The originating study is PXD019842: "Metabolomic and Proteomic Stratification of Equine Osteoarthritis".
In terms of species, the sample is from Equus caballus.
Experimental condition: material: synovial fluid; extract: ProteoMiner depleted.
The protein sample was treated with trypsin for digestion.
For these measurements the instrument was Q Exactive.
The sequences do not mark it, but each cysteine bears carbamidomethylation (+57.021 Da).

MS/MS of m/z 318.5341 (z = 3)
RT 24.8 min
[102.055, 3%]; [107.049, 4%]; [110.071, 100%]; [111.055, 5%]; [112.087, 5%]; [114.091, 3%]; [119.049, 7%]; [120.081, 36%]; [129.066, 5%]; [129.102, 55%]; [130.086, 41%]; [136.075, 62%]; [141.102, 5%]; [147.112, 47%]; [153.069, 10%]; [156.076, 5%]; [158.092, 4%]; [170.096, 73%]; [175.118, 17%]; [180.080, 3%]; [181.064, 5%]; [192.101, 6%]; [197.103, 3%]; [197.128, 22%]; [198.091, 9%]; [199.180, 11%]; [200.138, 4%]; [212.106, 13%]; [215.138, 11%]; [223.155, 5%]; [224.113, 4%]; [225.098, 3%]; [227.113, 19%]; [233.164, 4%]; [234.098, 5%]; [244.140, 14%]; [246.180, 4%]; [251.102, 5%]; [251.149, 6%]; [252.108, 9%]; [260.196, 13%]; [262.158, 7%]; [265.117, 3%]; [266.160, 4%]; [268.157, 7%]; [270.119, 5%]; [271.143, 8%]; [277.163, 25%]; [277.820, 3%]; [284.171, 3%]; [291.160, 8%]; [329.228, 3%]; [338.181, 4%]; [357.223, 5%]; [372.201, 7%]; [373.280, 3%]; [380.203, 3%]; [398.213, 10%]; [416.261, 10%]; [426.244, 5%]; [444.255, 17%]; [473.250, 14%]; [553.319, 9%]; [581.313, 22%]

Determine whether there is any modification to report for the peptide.
No, none.

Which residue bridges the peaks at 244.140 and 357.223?
Gap 113.083: leucine or isoleucine (L/I), residue mass 113.084.

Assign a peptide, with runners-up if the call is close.
SRLSHLIK (prob. 0.99)

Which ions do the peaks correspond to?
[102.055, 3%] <none>; [107.049, 4%] <none>; [110.071, 100%] <Imm-H>; [111.055, 5%] <none>; [112.087, 5%] <Imm-R-NH3>; [114.091, 3%] <none>; [119.049, 7%] <none>; [120.081, 36%] <none>; [129.066, 5%] <none>; [129.102, 55%] <y1-H2O>; [130.086, 41%] <y1-NH3>; [136.075, 62%] <none>; [141.102, 5%] <none>; [147.112, 47%] <y1>; [153.069, 10%] <none>; [156.076, 5%] <none>; [158.092, 4%] <none>; [170.096, 73%] <none>; [175.118, 17%] <none>; [180.080, 3%] <none>; [181.064, 5%] <none>; [192.101, 6%] <none>; [197.103, 3%] <none>; [197.128, 22%] <none>; [198.091, 9%] <none>; [199.180, 11%] <none>; [200.138, 4%] <none>; [212.106, 13%] <none>; [215.138, 11%] <none>; [223.155, 5%] <none>; [224.113, 4%] <none>; [225.098, 3%] <none>; [227.113, 19%] <b2-NH3>; [233.164, 4%] <none>; [234.098, 5%] <none>; [244.140, 14%] <b2>; [246.180, 4%] <none>; [251.102, 5%] <none>; [251.149, 6%] <none>; [252.108, 9%] <none>; [260.196, 13%] <y2>; [262.158, 7%] <none>; [265.117, 3%] <none>; [266.160, 4%] <none>; [268.157, 7%] <none>; [270.119, 5%] <none>; [271.143, 8%] <none>; [277.163, 25%] <none>; [277.820, 3%] <none>; [284.171, 3%] <none>; [291.160, 8%] <b5²⁺>; [329.228, 3%] <a3>; [338.181, 4%] <internal LSH>; [357.223, 5%] <b3>; [372.201, 7%] <none>; [373.280, 3%] <y3>; [380.203, 3%] <none>; [398.213, 10%] <none>; [416.261, 10%] <a4>; [426.244, 5%] <b4-H2O>; [444.255, 17%] <b4>; [473.250, 14%] <none>; [553.319, 9%] <a5>; [581.313, 22%] <b5>